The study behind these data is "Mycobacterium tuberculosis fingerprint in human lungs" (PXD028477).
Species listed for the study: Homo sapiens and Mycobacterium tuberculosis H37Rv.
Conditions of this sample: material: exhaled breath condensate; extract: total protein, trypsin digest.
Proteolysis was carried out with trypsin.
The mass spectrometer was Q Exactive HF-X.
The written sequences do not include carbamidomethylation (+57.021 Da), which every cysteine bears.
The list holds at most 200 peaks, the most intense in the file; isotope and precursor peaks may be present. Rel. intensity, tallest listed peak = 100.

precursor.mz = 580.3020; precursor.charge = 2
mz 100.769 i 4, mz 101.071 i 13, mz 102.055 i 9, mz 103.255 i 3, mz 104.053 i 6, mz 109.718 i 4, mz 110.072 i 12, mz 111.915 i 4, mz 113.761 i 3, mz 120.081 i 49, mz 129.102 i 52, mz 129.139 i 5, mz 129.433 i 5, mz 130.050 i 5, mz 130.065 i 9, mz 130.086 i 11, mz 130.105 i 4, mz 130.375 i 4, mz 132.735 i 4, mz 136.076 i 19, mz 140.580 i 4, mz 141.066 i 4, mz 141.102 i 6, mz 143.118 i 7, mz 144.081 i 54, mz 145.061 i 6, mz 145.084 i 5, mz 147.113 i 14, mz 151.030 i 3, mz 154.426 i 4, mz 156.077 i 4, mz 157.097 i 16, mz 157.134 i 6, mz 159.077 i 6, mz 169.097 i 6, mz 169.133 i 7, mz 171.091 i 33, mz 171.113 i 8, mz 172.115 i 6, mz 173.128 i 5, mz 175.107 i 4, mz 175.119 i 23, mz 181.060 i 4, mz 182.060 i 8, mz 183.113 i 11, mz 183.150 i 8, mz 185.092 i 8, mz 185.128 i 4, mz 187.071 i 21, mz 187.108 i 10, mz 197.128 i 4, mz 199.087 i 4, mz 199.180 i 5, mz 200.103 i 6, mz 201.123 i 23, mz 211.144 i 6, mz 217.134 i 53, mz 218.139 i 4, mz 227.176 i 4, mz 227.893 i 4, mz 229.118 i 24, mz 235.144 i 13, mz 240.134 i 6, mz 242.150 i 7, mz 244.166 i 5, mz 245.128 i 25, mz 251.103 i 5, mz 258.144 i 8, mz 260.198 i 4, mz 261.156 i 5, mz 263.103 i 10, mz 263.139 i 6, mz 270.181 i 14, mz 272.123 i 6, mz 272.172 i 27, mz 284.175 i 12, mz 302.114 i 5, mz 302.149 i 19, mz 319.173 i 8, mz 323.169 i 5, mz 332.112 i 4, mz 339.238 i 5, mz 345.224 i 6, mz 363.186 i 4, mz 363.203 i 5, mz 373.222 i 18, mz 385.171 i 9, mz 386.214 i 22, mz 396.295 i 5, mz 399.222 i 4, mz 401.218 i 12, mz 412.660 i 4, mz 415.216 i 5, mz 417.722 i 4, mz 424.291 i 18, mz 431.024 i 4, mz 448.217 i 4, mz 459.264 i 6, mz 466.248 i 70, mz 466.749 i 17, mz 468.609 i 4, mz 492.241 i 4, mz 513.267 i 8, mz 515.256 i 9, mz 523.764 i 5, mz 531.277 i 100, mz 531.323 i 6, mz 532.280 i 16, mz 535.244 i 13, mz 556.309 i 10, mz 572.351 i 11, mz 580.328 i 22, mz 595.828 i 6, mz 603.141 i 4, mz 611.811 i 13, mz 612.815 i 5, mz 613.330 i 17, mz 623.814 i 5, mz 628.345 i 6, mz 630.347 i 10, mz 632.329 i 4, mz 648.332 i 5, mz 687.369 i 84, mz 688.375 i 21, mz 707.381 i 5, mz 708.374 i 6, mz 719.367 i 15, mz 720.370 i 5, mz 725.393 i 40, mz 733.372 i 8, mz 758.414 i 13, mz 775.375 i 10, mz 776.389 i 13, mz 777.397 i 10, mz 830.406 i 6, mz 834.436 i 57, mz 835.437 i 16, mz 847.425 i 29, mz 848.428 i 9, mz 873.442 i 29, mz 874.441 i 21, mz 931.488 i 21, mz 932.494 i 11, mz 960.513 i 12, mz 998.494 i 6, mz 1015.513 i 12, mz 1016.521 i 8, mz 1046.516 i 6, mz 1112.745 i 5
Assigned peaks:
E immonium 102.055
F immonium 120.081
y1-H2O 129.102
y1-NH3 130.086
y1 147.113
a2 201.123
b2 229.118
y2-H2O 258.144
PFG internal 302.149
y3 363.186
PASE internal 385.171
PFGV internal 401.218
y8^2+ 417.722
y9^2+ 466.248
y9^2+ iso1 466.749
y5-H2O 513.267
y10^2+ 523.764
y5 531.277
y5 iso1 532.280
y6 630.347
y7 687.369
y7 iso1 688.375
b7-H2O 708.374
y8 834.436
y8 iso1 835.437
y9 931.488
y9 iso1 932.494
y10 1046.516
Proposed sequence: IDPFGVPASEK
Posterior probability: 99%
Molecular formula: C53H82N12O17; Error: -2.3 ppm; Cleavages seen: 8 of 10; Source protein: Conserved protein (Rv2315c, P71897); Location: 129-139; Protein's organism: Mycobacterium tuberculosis; Neutral mass: 1158.589 Da